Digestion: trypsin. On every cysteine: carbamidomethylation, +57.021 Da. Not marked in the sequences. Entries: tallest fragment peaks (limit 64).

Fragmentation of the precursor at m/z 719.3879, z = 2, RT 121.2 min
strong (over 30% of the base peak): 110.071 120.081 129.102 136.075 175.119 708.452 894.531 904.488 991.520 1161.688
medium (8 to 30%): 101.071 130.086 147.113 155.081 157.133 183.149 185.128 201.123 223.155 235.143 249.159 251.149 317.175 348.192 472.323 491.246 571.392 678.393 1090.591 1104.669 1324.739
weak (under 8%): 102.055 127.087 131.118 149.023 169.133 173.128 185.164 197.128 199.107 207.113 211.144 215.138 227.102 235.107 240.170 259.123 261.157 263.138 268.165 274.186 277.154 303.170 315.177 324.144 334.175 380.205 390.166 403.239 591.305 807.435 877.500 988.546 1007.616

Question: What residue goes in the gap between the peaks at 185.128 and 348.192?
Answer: The residue mass of tyrosine (Y) is 163.063, which matches the gap of 163.064.

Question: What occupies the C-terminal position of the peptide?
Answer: That is arginine (R).

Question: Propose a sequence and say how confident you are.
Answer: LAYVSPEYLINR 0.99

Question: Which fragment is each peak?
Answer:
y1 175.12
y5 678.39
y6 807.44
y7 904.49
y8 991.52
y9 1090.59
b2 185.13
b3 348.19
a2 157.13
internal-AYV 334.18
internal-PEY 390.17
imm. E 102.06
imm. Y 136.08

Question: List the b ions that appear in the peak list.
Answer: b2 and b3.

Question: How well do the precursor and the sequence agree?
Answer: Theoretical m/z 719.3905; mass error -3.6 ppm.